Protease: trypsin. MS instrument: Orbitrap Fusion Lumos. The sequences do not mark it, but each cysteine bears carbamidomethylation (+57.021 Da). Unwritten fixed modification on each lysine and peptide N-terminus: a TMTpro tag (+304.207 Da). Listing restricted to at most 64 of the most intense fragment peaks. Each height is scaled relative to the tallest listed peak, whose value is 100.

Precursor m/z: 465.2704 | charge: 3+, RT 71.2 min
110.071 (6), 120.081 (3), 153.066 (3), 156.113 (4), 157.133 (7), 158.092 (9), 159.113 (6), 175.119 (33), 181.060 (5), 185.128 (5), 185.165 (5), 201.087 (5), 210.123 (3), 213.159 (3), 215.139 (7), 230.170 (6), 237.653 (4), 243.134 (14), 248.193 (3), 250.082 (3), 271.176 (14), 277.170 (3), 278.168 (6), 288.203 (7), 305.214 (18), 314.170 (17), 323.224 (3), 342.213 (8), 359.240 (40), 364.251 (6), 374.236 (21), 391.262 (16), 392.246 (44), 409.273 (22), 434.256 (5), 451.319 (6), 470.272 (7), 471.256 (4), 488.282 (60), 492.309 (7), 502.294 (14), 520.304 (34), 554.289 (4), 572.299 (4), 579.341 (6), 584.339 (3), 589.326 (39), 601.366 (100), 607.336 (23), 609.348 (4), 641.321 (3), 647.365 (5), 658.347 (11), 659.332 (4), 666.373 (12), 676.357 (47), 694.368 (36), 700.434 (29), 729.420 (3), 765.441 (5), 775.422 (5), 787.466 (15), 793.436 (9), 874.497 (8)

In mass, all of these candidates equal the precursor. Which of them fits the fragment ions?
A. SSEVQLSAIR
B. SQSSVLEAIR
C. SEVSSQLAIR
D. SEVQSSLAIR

Select B (SQSSVLEAIR). How many b and y ions does each candidate match? 4 for A, 13 for B, 4 for C and 4 for D.

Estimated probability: 0.99
Marked peaks: AI-28 internal 157.13, y1-17 158.09, y1 175.12, AI internal 185.13, VL-28 internal 185.17, EA internal 201.09, VL internal 213.16, LE-28 internal 215.14, LE internal 243.13, y2-17 271.18, y2 288.20, tag ion 305.21, LEA internal 314.17, y3-17 342.21, y3 359.24, a1 364.25, b1 392.25, y4-18 470.27, y4-17 471.26, y4 488.28, a2 492.31, b2-18 502.29, b2 520.30, a3 579.34, y5-17 584.34, b3-18 589.33, y5 601.37, b3 607.34, a4 666.37, b4-18 676.36, b4 694.37, y6 700.43, a5 765.44, b5-18 775.42, y7 787.47, b5 793.44, y8 874.50